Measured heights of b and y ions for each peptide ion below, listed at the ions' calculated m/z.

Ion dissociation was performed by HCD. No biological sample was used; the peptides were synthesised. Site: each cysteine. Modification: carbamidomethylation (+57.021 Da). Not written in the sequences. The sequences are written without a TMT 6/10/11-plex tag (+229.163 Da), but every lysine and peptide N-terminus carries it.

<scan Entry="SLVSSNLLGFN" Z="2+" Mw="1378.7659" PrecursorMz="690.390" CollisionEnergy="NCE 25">
<ions>
<Peak mz="133.061" intensity="57" label="y(1)"/>
<Peak mz="280.129" intensity="49" label="y(2)"/>
<Peak mz="317.202" intensity="3" label="b(1)"/>
<Peak mz="337.151" intensity="32" label="y(3)"/>
<Peak mz="430.286" intensity="7" label="b(2)"/>
<Peak mz="450.235" intensity="24" label="y(4)"/>
<Peak mz="529.355" intensity="46" label="b(3)"/>
<Peak mz="563.319" intensity="6" label="y(5)"/>
<Peak mz="616.387" intensity="15" label="b(4)"/>
<Peak mz="703.419" intensity="8" label="b(5)"/>
<Peak mz="817.462" intensity="86" label="b(6)"/>
<Peak mz="930.546" intensity="100" label="b(7)"/>
<Peak mz="1043.630" intensity="75" label="b(8)"/>
<Peak mz="1100.651" intensity="68" label="b(9)"/>
<Peak mz="1247.720" intensity="3" label="b(10)"/>
</ions>
</scan>

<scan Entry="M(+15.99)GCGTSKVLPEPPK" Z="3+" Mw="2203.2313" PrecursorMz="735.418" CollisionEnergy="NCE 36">
<ions>
<Peak mz="237.168" intensity="1" label="y(2)^2"/>
<Peak mz="285.694" intensity="11" label="y(3)^2"/>
<Peak mz="376.276" intensity="29" label="y(1)"/>
<Peak mz="377.206" intensity="3" label="b(1)"/>
<Peak mz="398.742" intensity="1" label="y(5)^2"/>
<Peak mz="473.328" intensity="19" label="y(2)"/>
<Peak mz="570.381" intensity="100" label="y(3)"/>
<Peak mz="598.812" intensity="9" label="b(7)^2"/>
<Peak mz="648.346" intensity="18" label="b(8)^2"/>
<Peak mz="683.447" intensity="3" label="y(8)^2"/>
<Peak mz="699.424" intensity="7" label="y(4)"/>
<Peak mz="704.888" intensity="20" label="b(9)^2"/>
<Peak mz="726.963" intensity="5" label="y(9)^2"/>
<Peak mz="796.477" intensity="47" label="y(5)"/>
<Peak mz="805.998" intensity="4" label="y(11)^2"/>
<Peak mz="817.936" intensity="8" label="b(11)^2"/>
<Peak mz="886.013" intensity="2" label="y(12)^2"/>
<Peak mz="909.561" intensity="11" label="y(6)"/>
<Peak mz="914.524" intensity="10" label="y(13)^2"/>
<Peak mz="1008.629" intensity="2" label="y(7)"/>
<Peak mz="1295.685" intensity="1" label="b(8)"/>
<Peak mz="1408.769" intensity="2" label="b(9)"/>
<Peak mz="1828.970" intensity="1" label="b(13)"/>
</ions>
</scan>

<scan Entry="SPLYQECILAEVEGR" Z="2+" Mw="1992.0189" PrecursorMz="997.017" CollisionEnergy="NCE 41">
<ions>
<Peak mz="175.119" intensity="38" label="y(1)"/>
<Peak mz="232.140" intensity="70" label="y(2)"/>
<Peak mz="317.202" intensity="100" label="b(1)"/>
<Peak mz="361.183" intensity="11" label="y(3)"/>
<Peak mz="387.211" intensity="8" label="y(7)^2"/>
<Peak mz="414.255" intensity="7" label="b(2)"/>
<Peak mz="460.251" intensity="38" label="y(4)"/>
<Peak mz="527.339" intensity="55" label="b(3)"/>
<Peak mz="589.294" intensity="15" label="y(5)"/>
<Peak mz="660.331" intensity="22" label="y(6)"/>
<Peak mz="690.402" intensity="38" label="b(4)"/>
<Peak mz="773.415" intensity="20" label="y(7)"/>
<Peak mz="818.461" intensity="22" label="b(5)"/>
<Peak mz="886.499" intensity="14" label="y(8)"/>
<Peak mz="947.504" intensity="26" label="b(6)"/>
<Peak mz="1046.530" intensity="28" label="y(9)"/>
<Peak mz="1107.534" intensity="25" label="b(7)"/>
<Peak mz="1175.573" intensity="19" label="y(10)"/>
<Peak mz="1303.631" intensity="16" label="y(11)"/>
<Peak mz="1333.702" intensity="4" label="b(9)"/>
<Peak mz="1404.740" intensity="2" label="b(10)"/>
<Peak mz="1466.694" intensity="16" label="y(12)"/>
<Peak mz="1579.778" intensity="5" label="y(13)"/>
<Peak mz="1676.831" intensity="16" label="y(14)"/>
</ions>
</scan>

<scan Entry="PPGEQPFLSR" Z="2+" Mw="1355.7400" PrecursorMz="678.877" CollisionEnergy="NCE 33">
<ions>
<Peak mz="175.119" intensity="86" label="y(1)"/>
<Peak mz="262.151" intensity="16" label="y(2)"/>
<Peak mz="327.223" intensity="16" label="b(1)"/>
<Peak mz="375.235" intensity="9" label="y(3)"/>
<Peak mz="424.276" intensity="2" label="b(2)"/>
<Peak mz="481.297" intensity="10" label="b(3)"/>
<Peak mz="515.769" intensity="3" label="y(9)^2"/>
<Peak mz="522.303" intensity="3" label="y(4)"/>
<Peak mz="610.340" intensity="59" label="b(4)"/>
<Peak mz="619.356" intensity="27" label="y(5)"/>
<Peak mz="738.398" intensity="100" label="b(5)"/>
<Peak mz="747.415" intensity="37" label="y(6)"/>
<Peak mz="835.451" intensity="2" label="b(6)"/>
<Peak mz="876.457" intensity="3" label="y(7)"/>
<Peak mz="933.479" intensity="9" label="y(8)"/>
<Peak mz="982.520" intensity="22" label="b(7)"/>
<Peak mz="1030.532" intensity="70" label="y(9)"/>
<Peak mz="1095.604" intensity="12" label="b(8)"/>
<Peak mz="1182.636" intensity="19" label="b(9)"/>
</ions>
</scan>